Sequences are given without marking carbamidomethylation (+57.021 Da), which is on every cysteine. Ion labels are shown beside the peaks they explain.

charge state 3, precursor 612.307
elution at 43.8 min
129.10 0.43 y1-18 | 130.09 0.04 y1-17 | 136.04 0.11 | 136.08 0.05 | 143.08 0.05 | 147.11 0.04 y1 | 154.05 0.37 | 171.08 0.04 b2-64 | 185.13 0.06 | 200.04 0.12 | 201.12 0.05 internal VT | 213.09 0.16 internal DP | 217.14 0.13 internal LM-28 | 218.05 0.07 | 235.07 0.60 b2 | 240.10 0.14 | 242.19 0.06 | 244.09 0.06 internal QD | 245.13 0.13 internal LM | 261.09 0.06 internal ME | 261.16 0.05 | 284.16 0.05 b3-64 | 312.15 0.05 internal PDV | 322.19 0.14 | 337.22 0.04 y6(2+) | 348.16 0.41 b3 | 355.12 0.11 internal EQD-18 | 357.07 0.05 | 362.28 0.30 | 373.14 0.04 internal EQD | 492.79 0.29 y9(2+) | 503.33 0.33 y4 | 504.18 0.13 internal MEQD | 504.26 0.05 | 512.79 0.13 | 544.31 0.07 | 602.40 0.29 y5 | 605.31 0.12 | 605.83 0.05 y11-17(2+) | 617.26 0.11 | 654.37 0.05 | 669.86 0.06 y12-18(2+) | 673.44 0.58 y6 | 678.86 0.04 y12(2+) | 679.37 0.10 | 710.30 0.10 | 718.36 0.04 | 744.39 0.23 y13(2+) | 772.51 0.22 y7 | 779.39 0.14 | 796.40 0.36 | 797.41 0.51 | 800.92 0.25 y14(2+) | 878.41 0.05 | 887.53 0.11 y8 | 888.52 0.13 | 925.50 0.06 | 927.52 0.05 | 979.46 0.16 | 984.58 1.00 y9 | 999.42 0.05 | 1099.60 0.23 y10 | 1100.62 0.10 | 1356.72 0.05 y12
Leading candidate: SM[+15.9949]LMEQDPDVAVTVRK, 99%
Mods: oxidation on M2
Molecular formula: C76H131N21O27S2
Theoretical neutral mass: 1833.8965 Da
Bonds covered: 11 of 15
Protein: Nucleolar complex protein 3 homolog (NOC3L, Q8WTT2)
Location: 241-256
Taxon: Homo sapiens
Observed mass: 1833.899 Da
Residues whose order the peaks leave open: S1-M2, E5-Q6, T13-R15

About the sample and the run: The sample was obtained from Homo sapiens. The digestion used trypsin. Fragmentation was done with HCD.